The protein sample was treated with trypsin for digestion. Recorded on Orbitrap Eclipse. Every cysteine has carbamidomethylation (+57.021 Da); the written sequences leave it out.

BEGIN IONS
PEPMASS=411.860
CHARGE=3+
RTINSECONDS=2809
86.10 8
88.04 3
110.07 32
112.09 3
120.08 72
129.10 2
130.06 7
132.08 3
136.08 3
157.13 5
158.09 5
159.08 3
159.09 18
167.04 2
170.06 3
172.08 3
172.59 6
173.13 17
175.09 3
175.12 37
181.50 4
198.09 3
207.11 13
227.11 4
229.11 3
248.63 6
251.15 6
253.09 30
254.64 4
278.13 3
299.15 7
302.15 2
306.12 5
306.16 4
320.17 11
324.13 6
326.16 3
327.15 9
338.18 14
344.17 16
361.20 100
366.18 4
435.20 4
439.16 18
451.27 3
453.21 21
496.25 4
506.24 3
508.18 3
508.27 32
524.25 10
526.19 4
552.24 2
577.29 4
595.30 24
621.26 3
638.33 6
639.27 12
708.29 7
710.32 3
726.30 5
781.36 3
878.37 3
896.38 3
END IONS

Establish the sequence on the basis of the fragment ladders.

The precursor ion (m/z 411.860, charge 3+) has a neutral mass of 1232.558 Da.

y ions in order from the C-terminus, measured from water plus a proton (19.018):
y1 175.12: +156.10 = R
y2 361.20: +186.08 = W
y3 508.27: +147.07 = F
y4 595.30: +87.03 = S
y5 710.32: +115.02 = D
y6 781.36: +71.04 = A
y7 896.38: +115.02 = D
From the final y ion to the full peptide (MH+): 337.19 = a gap, not read here

b series from the N-terminal end, starting value H+ (1.007):
b 338.18: +337.17 = a gap, not read here
b 453.21: +115.03 = D
b 524.25: +71.04 = A
b 639.27: +115.02 = D
b 726.30: +87.03 = S
From the last b ion to the whole peptide (MH+, less water): 489.25 = a gap, not read here

That gives <337.17>DADSFWR; these steps do not settle the rest.

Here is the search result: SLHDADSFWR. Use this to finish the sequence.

- SLH: calculated 337.175, observed 337.17
Whole peptide: calculated 1232.557 Da, measured 1232.558.

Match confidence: confident
Peak assignments:
175.12	y1
361.20	y2
508.27	y3
254.64	y3(2+)
595.30	y4
710.32	y5
781.36	y6
896.38	y7
338.18	b3
453.21	b4
227.11	b4(2+)
524.25	b5
639.27	b6
726.30	b7
158.09	y1-NH3
344.17	y2-NH3
172.59	y2-NH3(2+)
577.29	y4-H2O
320.17	b3-H2O
435.20	b4-H2O
506.24	b5-H2O
621.26	b6-H2O
708.29	b7-H2O
173.13	a2
496.25	a5
251.15	int LH
253.09	int HD
324.13	int HDA
366.18	int LHD
439.16	int HDAD
86.10	Imm-L/I
88.04	Imm-D
110.07	Imm-H
112.09	Imm-R-NH3
120.08	Imm-F
159.09	Imm-W